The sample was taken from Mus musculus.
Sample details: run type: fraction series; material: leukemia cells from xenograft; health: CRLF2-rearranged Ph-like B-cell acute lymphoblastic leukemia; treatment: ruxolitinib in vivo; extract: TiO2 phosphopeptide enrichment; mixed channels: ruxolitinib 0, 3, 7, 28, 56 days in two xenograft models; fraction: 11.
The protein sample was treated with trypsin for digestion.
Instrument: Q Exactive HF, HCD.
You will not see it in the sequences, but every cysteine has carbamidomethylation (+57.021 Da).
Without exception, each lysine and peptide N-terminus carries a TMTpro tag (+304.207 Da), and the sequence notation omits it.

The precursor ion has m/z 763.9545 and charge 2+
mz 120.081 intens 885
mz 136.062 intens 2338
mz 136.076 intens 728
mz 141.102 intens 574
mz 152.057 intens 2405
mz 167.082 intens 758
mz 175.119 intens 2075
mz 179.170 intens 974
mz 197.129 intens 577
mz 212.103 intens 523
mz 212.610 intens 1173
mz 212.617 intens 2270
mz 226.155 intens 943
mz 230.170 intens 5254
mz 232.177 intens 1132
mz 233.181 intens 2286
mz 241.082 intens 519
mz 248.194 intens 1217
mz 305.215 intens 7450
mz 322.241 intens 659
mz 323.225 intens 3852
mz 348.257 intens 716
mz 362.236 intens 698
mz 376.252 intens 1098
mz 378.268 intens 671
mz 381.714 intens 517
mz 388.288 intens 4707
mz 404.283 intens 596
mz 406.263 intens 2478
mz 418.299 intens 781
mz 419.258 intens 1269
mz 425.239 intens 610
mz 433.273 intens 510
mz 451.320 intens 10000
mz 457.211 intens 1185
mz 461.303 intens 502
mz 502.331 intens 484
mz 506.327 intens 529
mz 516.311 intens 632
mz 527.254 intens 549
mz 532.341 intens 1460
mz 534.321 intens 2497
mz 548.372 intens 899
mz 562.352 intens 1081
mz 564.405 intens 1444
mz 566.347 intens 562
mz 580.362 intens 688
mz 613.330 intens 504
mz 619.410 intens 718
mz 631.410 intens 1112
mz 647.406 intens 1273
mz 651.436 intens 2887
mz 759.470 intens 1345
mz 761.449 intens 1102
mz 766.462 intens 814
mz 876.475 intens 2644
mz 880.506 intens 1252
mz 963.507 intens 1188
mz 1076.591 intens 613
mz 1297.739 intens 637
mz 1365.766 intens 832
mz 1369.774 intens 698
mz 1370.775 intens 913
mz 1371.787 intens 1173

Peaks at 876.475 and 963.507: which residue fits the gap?
The interval measures 87.032 and matches serine (S), residue mass 87.032.

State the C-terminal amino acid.
Lysine, K.

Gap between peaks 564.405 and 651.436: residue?
Difference 87.031, in line with serine (S) (residue mass 87.032).

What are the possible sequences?
TQLNDSLK - 99%

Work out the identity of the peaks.
y1+	451.320
tag ion	305.215
y3+	651.436
b5+	876.475
b2+	534.321
b1+	406.263
y2+	564.405
b3+	647.406
y5+	880.506
b6+	963.507
b4+	761.449
y4+	766.462
a3+	619.410
a1+	378.268
b2-H2O+	516.311
b7+	1076.591
a2+	506.327